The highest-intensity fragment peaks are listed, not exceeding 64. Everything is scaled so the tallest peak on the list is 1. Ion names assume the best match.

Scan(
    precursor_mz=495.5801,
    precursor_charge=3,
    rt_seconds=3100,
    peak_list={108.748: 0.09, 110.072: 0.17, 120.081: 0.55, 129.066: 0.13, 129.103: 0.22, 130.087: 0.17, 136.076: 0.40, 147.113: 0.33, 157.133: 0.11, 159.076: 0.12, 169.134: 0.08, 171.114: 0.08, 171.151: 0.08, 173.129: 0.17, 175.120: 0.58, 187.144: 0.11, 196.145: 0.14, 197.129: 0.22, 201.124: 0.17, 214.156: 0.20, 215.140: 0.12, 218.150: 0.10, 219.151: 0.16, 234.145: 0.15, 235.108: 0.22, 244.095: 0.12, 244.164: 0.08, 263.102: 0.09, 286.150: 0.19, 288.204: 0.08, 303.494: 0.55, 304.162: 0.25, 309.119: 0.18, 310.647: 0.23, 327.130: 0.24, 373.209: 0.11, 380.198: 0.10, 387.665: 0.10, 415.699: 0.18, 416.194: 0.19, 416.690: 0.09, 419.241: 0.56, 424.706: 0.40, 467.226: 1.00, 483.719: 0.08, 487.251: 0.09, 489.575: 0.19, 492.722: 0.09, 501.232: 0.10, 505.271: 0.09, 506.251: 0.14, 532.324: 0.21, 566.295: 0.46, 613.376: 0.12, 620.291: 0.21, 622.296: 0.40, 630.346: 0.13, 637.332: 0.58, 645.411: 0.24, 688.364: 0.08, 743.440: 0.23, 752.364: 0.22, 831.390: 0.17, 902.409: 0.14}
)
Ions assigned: 136.076: imm(Y), 171.114: int(AV), 175.120: y1, 214.156: a2, 286.150: y2-H2O, 304.162: y2, 467.226: y3, 566.295: y4, 622.296: y10(2+), 637.332: y5, 752.364: y6, 831.390: b7-NH3
ID: QILENLDAVYER and a sodium ion in place of a proton (+21.982 Da), position not fixed by the fragments
Confidence: probable
Source protein: Copia protein (GIP, P04146)
Species: Drosophila melanogaster

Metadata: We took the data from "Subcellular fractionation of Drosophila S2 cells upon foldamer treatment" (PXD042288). The biological source of the sample is Drosophila melanogaster. Conditions of this sample: material: cultured cells; medium: Schneider's Drosophila medium; time: 48 h. Enzymatic digestion was performed using trypsin. Fragmentation by HCD; spectra measured on Q Exactive HF.